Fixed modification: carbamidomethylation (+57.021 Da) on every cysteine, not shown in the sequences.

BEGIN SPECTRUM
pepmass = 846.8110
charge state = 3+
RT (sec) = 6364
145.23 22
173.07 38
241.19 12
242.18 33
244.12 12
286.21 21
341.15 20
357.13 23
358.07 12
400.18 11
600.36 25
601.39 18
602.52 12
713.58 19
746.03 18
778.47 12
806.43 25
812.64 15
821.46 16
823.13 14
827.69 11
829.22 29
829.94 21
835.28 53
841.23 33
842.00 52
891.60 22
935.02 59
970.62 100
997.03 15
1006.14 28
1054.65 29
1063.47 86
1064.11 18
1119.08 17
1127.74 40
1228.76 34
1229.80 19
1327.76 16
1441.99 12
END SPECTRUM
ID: TALQDAASVAGLLVTTEALIAERPK [0.99]
Chemical formula: C111H192N30O37; Monoisotopic mass: 2537.4065 Da; Precursor error: +1.9 ppm; Intensity explained: 43%; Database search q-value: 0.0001; Organism: Methylorubrum extorquens
Assigned peaks:
y2	244.12
y3	400.18
y6	713.58
y10	1127.74
y11	1228.76
y12	1327.76
y15++	806.43
y18++	935.02
y21++	1063.47
b2	173.07
b3	286.21
b17++	821.46
b17-H2O++	812.64
a2	145.23
y5 or b6	600.36
y11 isotope	1229.80

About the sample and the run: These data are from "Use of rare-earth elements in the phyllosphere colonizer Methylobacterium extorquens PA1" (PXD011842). Derived from Methylorubrum extorquens PA1. Recorded for this sample: strain: PA1; material: bacterial cells; setting: in planta (Arabidopsis thaliana phyllosphere). For digestion, trypsin was used. These are HCD spectra acquired on Orbitrap Fusion. MS2 resolution: low (0.5 m/z tolerance).